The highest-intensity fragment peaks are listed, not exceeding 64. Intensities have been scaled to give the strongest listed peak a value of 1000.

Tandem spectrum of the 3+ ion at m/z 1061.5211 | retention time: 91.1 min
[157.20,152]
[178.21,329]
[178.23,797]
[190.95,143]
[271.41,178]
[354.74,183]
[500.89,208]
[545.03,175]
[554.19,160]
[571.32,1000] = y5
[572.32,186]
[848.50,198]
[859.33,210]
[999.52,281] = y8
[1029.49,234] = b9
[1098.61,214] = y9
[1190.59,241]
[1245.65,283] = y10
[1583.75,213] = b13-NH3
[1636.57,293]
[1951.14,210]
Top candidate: EVDEQMLAIQSK[+114.0429]NSSYFVEWIPNNVK, probability 60%

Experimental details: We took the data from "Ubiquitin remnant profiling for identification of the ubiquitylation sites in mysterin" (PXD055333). The biological source of the sample is Homo sapiens. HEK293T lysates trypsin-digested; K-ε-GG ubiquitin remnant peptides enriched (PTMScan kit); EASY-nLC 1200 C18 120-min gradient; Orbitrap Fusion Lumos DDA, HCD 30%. The sample: strain: HEK293T; material: cells; genotype: mysterin RZ finger mutant (H4509A) overexpression; extract: K-ε-GG ubiquitin remnant peptide enrichment. The protease here was trypsin. Instrument: Orbitrap Fusion Lumos (fragmentation by HCD).